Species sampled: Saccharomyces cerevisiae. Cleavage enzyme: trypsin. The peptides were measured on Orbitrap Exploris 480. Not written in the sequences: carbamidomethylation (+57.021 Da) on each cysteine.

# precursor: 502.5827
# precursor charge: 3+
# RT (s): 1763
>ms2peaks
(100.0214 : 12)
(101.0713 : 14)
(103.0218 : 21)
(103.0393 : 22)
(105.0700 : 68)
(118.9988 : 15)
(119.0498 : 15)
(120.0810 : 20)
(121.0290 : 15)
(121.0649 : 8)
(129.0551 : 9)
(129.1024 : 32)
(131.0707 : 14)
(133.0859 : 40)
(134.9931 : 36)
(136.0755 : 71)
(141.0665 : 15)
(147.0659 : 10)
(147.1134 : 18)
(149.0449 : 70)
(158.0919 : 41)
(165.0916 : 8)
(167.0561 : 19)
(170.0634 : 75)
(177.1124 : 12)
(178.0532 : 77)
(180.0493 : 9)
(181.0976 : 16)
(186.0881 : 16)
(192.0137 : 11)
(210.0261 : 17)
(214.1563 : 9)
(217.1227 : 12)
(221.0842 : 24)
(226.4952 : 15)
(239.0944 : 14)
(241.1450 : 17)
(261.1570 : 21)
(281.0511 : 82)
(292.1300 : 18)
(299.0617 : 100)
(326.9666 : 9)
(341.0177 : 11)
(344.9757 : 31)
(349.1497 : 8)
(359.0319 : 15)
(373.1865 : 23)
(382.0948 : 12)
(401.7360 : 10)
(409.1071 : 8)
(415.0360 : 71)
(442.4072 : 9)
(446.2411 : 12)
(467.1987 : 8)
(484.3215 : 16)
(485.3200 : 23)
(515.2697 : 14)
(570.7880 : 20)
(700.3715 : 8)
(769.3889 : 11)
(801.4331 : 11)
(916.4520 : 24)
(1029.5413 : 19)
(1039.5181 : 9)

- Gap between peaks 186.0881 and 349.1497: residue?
  The gap equals 163.0616 and corresponds to tyrosine (Y), which has a residue mass of 163.0633.

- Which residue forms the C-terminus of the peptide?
  The residue is lysine (K).

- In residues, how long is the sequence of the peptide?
  The peptide has 13 residues.

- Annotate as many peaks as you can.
  y1 +K (147.1134), y2 +N (261.1570), y6 (700.3715), y7 +T (801.4331), y8 +D (916.4520), y9 +L (1029.5413), y9++ (515.2697), b2 +NA (186.0881), b3 +Y (349.1497), y1-H2O (129.1024), y10-NH3++ (570.7880), a2 (158.0919), immonium Q (101.0713), immonium Y (136.0755)

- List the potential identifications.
  * NAYQLDTARPDNK	99%

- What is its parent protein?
  Protein DIA2 (DIA2, Q08496), residues 58 to 70.

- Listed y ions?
  y1, y2, y6, y7, y8 and y9.

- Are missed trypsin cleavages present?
  No site was missed.